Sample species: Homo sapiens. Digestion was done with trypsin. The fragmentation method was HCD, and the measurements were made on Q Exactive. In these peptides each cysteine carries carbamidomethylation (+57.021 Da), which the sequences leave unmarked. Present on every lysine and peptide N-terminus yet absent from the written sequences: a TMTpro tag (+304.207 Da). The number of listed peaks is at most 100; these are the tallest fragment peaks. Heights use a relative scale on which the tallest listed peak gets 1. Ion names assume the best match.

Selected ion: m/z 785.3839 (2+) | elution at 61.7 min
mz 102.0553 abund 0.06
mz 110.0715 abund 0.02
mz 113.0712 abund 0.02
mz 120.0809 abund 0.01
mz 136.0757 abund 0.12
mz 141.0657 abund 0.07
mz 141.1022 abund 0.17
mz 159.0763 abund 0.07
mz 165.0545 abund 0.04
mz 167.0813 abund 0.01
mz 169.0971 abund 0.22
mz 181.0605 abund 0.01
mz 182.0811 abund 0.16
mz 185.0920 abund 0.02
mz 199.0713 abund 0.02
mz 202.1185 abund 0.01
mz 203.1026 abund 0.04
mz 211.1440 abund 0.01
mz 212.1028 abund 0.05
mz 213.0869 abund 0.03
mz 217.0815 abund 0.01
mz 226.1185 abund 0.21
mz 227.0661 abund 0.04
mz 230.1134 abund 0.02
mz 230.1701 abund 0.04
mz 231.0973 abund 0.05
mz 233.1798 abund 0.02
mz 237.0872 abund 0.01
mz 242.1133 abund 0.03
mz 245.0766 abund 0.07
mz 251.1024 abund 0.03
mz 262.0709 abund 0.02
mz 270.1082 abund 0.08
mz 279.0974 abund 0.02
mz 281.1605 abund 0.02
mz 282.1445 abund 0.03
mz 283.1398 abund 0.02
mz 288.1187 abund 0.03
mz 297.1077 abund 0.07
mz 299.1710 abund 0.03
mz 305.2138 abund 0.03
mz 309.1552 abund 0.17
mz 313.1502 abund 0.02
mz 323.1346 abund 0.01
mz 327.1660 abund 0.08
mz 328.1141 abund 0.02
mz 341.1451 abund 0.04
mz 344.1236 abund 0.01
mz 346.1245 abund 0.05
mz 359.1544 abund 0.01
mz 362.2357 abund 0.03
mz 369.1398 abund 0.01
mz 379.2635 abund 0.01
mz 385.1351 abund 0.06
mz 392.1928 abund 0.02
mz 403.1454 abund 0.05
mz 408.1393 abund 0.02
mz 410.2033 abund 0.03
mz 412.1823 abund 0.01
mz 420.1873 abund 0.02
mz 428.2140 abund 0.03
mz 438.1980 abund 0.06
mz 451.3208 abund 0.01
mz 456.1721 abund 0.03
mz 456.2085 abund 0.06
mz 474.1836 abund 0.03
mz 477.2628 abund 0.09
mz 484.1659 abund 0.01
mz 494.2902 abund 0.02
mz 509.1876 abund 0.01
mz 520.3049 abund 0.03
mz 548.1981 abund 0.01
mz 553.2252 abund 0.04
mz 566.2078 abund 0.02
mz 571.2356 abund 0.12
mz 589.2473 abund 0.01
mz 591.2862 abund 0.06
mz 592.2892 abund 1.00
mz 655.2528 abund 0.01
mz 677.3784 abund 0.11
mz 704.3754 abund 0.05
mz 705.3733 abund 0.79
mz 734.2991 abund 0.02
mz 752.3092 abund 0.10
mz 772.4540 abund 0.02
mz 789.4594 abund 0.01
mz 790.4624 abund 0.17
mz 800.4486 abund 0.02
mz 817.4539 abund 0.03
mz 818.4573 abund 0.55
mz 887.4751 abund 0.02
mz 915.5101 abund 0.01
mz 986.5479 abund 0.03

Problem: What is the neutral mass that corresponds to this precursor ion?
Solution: 1568.753 Da, obtained as 2 × (m/z − 1.00728).

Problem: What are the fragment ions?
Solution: 182.08 (y1); 297.11 (y2); 655.25 (y6); 752.31 (y7); 362.24 (b1); 477.26 (b2); 592.29 (b3); 705.37 (b4); 818.46 (b5); 915.51 (b6); 986.55 (b7); 279.10 (y2-H2O); 408.14 (y3-H2O); 509.19 (y4-H2O); 566.21 (y5-H2O); 734.30 (y7-H2O); 800.45 (b5-H2O); 677.38 (a4); 790.46 (a5); 141.07 (internal-GT-H2O); 141.10 (internal-PA-CO); 159.08 (internal-GT); 169.10 (internal-PA); 203.10 (internal-TE-CO); 211.14 (internal-LP); 212.10 (internal-AGT-H2O); 213.09 (internal-TE-H2O); 217.08 (internal-ED-CO); 226.12 (internal-PAG); 227.07 (internal-ED-H2O); 230.11 (internal-AGT); 231.10 (internal-TE); 245.08 (internal-ED); 270.11 (internal-GTE-H2O); 288.12 (internal-GTE); 327.17 (internal-PAGT); 328.11 (internal-TED-H2O); 346.12 (internal-TED); 359.15 (internal-AGTE); 403.15 (internal-GTED); 456.21 (internal-PAGTE); 571.24 (internal-PAGTED); 102.06 (imm. E); 136.08 (imm. Y); 305.21 (whole tag)

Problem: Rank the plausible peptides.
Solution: GDDLLPAGTEDY
Conf.: near certain, 99%

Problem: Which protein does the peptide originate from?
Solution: Eukaryotic translation initiation factor 1b (EIF1B, O60739), residues 19 to 30 (not unique: other genes encoding it, 1).

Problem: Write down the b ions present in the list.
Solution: b1, b2, b3, b4, b5, b6 and b7.

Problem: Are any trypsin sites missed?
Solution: None.

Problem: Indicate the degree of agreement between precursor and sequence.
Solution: The mass error is +0.1 ppm, as the calculated m/z is 785.3838.